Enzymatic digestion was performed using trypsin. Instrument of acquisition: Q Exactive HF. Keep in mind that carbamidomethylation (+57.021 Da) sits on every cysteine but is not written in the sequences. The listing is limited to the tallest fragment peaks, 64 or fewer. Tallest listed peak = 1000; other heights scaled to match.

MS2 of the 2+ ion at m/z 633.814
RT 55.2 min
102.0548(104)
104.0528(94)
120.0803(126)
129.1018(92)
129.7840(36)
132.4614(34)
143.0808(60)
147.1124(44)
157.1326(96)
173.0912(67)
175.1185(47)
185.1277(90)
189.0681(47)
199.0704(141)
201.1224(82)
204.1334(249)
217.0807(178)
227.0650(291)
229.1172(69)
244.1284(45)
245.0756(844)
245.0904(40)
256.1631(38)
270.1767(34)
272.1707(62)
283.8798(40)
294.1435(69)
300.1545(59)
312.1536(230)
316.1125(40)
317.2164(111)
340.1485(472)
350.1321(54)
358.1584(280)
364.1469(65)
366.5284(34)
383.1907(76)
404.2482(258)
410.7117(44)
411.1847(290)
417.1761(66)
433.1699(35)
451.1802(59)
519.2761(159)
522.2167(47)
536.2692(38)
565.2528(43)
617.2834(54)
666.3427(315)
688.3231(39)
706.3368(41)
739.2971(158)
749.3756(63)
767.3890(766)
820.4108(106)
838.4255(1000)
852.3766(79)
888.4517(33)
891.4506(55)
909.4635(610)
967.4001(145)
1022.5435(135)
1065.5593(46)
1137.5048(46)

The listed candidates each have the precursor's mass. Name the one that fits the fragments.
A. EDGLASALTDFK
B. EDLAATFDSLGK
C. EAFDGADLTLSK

B. The matched b and y ions number 3 for A, 12 for B and 1 for C.

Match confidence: secure
Peaks accounted for:
147.1124 → y1 +K
204.1334 → y2 +G
317.2164 → y3 +L
404.2482 → y4 +S
519.2761 → y5 +D
666.3427 → y6 +F
767.3890 → y7 +T
838.4255 → y8 +A
909.4635 → y9 +A
1022.5435 → y10 +L
245.0756 → b2 +ED
358.1584 → b3 +L
129.1018 → y1-H2O
749.3756 → y7-H2O
820.4108 → y8-H2O
410.7117 → y8-H2O(2+)
891.4506 → y9-H2O
227.0650 → b2-H2O
340.1485 → b3-H2O
411.1847 → b4-H2O
102.0548 → a1
217.0807 → a2
143.0808 → int. AA
157.1326 → int. LA-CO
173.0912 → int. AT
185.1277 → int. LA
201.1224 → int. SL
229.1172 → int. DL
244.1284 → int. AAT
256.1631 → int. LAA
300.1545 → int. DLA
350.1321 → int. FDS
364.1469 → int. TFD
451.1802 → int. TFDS
120.0803 → Imm-F